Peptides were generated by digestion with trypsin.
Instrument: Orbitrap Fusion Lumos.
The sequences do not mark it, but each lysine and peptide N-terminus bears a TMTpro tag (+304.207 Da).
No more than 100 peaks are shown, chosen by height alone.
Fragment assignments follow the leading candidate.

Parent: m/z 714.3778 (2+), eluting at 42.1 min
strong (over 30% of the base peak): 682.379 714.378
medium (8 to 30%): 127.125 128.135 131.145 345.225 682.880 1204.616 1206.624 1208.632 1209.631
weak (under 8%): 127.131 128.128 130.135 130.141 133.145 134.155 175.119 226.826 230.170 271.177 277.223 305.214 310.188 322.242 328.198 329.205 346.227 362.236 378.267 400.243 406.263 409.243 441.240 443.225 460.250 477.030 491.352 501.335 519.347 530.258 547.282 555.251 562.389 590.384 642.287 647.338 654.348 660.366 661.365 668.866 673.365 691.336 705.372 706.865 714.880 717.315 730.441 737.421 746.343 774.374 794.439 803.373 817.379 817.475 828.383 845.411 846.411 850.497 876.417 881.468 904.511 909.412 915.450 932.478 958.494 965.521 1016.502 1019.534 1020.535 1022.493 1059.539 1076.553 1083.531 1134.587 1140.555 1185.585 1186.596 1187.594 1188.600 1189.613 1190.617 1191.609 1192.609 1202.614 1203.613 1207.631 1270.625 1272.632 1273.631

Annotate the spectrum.
tag reporter	127.125
tag reporter	127.131
tag reporter	128.128
tag reporter	128.135
tag reporter	130.135
tag reporter	130.141
tag reporter	131.145
tag reporter	133.145
tag reporter	134.155
y1+	175.119
y2-NH3+	271.177
whole tag	305.214
y3-NH3+	328.198
y3+	345.225
y3+ isotope	346.227
a1+	378.267
b1+	406.263
y4-NH3+	443.225
y4+	460.250
a2+	491.352
b2-H2O+	501.335
b2+	519.347
y5-NH3+	530.258
y5+	547.282
a3+	562.389
b3+	590.384
precursor-CH4SO++	682.379
precursor-CH4SO++ isotope	682.880
y7+	691.336
precursor-H2O++	705.372
precursor++	714.378
precursor++ isotope	714.880
b5-CH4SO+	730.441
b4+	737.421
y8-CH4SO+	774.374
b5+	794.439
b6-CH4SO+	817.475
y9-CH4SO+	845.411
y9-CH4SO+ isotope	846.411
b6+	881.468
b7-CH4SO+	904.511
y9+	909.412
y10-CH4SO+	958.494
b8-CH4SO+	1019.534
b8-CH4SO+ isotope	1020.535
y10+	1022.493
b9-CH4SO+	1076.553
b8+	1083.531
b9+	1140.555

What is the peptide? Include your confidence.
#1 TIAM[+15.9949]GSSDGLR - 99%

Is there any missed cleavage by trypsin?
Count: 0.

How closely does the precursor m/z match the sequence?
The m/z should be 714.3778 in theory, so the error is 0.0 ppm.

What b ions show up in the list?
b1, b2, b3, b4, b5, b6, b8 and b9.

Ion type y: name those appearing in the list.
y1, y3, y4, y5, y7, y9 and y10.